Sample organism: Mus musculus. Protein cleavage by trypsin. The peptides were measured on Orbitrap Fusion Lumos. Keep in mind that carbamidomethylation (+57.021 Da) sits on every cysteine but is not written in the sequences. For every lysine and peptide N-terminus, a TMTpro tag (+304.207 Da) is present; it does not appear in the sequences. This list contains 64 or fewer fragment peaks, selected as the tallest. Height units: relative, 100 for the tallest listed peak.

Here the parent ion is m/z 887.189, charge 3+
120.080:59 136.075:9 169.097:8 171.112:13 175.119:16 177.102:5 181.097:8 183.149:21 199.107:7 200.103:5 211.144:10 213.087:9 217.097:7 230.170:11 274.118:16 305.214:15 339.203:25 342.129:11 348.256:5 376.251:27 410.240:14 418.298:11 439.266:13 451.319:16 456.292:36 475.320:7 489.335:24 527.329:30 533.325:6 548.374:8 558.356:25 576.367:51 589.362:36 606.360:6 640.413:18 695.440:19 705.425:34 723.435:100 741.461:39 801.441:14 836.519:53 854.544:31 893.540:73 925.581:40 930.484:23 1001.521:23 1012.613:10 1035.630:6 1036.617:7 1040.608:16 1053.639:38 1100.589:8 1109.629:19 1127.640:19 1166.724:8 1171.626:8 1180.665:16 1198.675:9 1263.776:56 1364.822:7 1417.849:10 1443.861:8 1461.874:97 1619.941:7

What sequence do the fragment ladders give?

For precursor m/z 887.189 and charge 3+: neutral mass 2658.545 Da.

y series, C-terminal residue first, counted from water plus a proton (19.018):
y1 175.119: +156.101 = R
y ion 456.292: +281.173 = a gap, not read here
y ion 527.329: +71.037 = A
y ion 640.413: +113.084 = L/I
y ion 741.461: +101.048 = T
y ion 854.544: +113.083 = L/I
y ion 925.581: +71.037 = A
y ion 1053.639: +128.058 = Q
y ion 1166.724: +113.085 = L/I
y ion 1263.776: +97.052 = P
y ion 1364.822: +101.046 = T
y ion 1461.874: +97.052 = P
y ion 1619.941: +158.067 = a gap, perhaps A + S, or G + T
Step from the last y ion to MH+: 1039.61 = a gap, not read here

Reading from the N-terminal end, the b series starts at a proton (1.007):
b1 376.251: +375.244 = A with the terminal +304.21
b2 489.335: +113.084 = L/I
b3 576.367: +87.032 = S
b4 723.435: +147.068 = F
b5 836.519: +113.084 = L/I
b6 893.540: +57.021 = G
b7 1040.608: +147.068 = F
b8 1127.640: +87.032 = S
b9 1198.675: +71.035 = A

Sequence with mass gaps: ALSFLGFSAPTPLQALTLA<281.173>R. Each L may be isoleucine.

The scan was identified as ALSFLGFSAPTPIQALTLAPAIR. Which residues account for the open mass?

281.173: PAI, 281.174 by calculation
Its calculated mass is 2658.543 Da, and the precursor gives 2658.545.

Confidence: 99%
What each peak is: F immonium 120.080 | AP internal 169.097 | LG internal 171.112 | y1 175.119 | PT-18 internal 181.097 | PI-28 internal 183.149 | PT internal 199.107 | QA internal 200.103 | PI internal 211.144 | cleaved tag 305.214 | PIQ internal 339.203 | a1 348.256 | b1 376.251 | PIQA internal 410.240 | y4-17 439.266 | y4 456.292 | b2 489.335 | y5 527.329 | a3 548.374 | b3-18 558.356 | b3 576.367 | y6 640.413 | a4 695.440 | b4-18 705.425 | b4 723.435 | y7 741.461 | b5 836.519 | y8 854.544 | b6 893.540 | y9 925.581 | a7 1012.613 | y10-18 1035.630 | y10-17 1036.617 | b7 1040.608 | y10 1053.639 | b8-18 1109.629 | b8 1127.640 | y11 1166.724 | b9-18 1180.665 | b9 1198.675 | y12 1263.776 | y13 1364.822 | y14-18 1443.861 | y14 1461.874 | y16 1619.941